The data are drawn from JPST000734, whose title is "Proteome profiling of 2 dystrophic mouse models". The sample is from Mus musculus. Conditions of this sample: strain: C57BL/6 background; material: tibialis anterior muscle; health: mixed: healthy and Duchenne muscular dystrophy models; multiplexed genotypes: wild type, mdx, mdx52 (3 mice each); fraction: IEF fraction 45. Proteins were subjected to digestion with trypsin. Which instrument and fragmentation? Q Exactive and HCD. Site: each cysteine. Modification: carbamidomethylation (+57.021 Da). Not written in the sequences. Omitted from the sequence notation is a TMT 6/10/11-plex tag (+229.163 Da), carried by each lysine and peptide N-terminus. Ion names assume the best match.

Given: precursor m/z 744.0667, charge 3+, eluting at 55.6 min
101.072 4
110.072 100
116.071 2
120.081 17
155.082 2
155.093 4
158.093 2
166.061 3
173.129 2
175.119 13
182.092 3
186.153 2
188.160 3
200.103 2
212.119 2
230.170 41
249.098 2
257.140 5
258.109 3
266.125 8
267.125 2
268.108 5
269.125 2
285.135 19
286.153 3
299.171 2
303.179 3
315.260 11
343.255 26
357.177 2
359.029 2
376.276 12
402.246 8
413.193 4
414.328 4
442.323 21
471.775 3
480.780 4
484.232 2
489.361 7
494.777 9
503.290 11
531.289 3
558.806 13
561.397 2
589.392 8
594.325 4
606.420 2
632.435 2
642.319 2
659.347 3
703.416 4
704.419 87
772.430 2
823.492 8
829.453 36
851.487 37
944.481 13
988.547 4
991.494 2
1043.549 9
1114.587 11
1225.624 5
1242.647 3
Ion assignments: immonium Q 101.07, immonium H 110.07, immonium F 120.08, y1-NH3 158.09, y1 175.12, internal QA 200.10, tag ion 230.17, y4-H2O++ 257.14, internal QE 258.11, internal HQ 266.13, internal FH 285.14, y2-NH3 286.15, internal QAV 299.17, y2 303.18, a1 315.26, b1 343.26, internal QEV 357.18, y3 402.25, internal FHQ 413.19, a2 414.33, b2 442.32, internal FHQA 484.23, b6++ 494.78, y4 531.29, b7++ 558.81, a3 561.40, b3 589.39, b8++ 594.33, y5-NH3 642.32, y5 659.35, b4 704.42, y6 772.43, a5 823.49, y7 829.45, b5 851.49, y8 944.48, b6 988.55, y9 1043.55, y10 1114.59, y11-NH3 1225.62, y11 1242.65
Putative peptide: LVFDFHQAVDGLQEVQR (almost certain)
Mods: only the fixed ones; Elemental formula: C98[13C]4H157N26[15N]O29; Theoretical neutral mass: 2229.1745 Da; Intensity explained: 87%; Cleavages seen: 16 of 16; Protein match: Adenylosuccinate synthetase isozyme 1 (Adss1, P28650); Taxon: Mus musculus; Specificity: one end was not made by the enzyme; Order not fixed by the main ion series: none